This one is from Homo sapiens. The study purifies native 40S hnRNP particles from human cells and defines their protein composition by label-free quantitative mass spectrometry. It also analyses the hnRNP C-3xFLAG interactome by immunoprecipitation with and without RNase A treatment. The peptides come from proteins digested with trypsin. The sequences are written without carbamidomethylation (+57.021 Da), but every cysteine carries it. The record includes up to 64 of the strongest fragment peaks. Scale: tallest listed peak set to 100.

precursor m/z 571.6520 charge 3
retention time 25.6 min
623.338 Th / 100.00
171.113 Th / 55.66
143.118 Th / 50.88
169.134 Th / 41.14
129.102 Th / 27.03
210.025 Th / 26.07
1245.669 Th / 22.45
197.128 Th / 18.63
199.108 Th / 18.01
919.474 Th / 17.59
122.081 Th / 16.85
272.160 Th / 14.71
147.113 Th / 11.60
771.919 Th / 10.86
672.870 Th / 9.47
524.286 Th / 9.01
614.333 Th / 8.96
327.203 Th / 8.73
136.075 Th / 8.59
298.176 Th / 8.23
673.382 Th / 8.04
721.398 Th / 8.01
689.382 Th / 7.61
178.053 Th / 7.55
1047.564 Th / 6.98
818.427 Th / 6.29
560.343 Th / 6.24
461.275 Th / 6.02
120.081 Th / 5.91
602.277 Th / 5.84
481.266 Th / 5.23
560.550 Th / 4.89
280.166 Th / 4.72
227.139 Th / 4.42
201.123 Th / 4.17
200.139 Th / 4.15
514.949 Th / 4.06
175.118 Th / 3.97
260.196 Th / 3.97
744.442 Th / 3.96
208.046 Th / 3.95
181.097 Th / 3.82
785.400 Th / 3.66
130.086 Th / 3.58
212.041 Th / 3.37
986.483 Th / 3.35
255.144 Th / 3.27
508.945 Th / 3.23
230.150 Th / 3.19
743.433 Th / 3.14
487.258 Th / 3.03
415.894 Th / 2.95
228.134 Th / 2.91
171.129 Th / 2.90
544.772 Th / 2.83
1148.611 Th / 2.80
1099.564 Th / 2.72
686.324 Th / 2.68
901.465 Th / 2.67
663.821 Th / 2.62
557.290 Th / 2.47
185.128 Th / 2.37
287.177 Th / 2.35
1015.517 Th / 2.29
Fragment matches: 623.338 = y11(2+), 171.113 = b2, 143.118 = a2, 169.134 = int PV-CO, 129.102 = y1-H2O, 1245.669 = y11, 197.128 = int PV, 199.108 = int TP, 919.474 = y8, 272.160 = b3, 147.113 = y1, 771.919 = y14(2+), 672.870 = y12(2+), 524.286 = y9(2+), 614.333 = y11-H2O(2+), 327.203 = int PTK, 298.176 = int VTP, 721.398 = y13(2+), 689.382 = y6, 1047.564 = y9, 818.427 = y7, 560.343 = y5, 461.275 = y4, 481.266 = y13(3+), 280.166 = int VTP-H2O, 201.123 = int VT, 200.139 = int NL-CO, 514.949 = y14(3+), 260.196 = y2, 181.097 = int TP-H2O, 130.086 = y1-NH3, 230.150 = int TK, 228.134 = int NL, 1148.611 = y10, 901.465 = y8-H2O, 557.290 = int PTKTE
Possible identities: {"AVTPVPTKTEEVSNLK": "confident, 99%"}
Molecular formula: C75H129N19O26
Error: -0.8 ppm
Explained intensity: 78%
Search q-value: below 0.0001
Protein match: La-related protein 1 (LARP1, Q6PKG0)
Residues: 524-539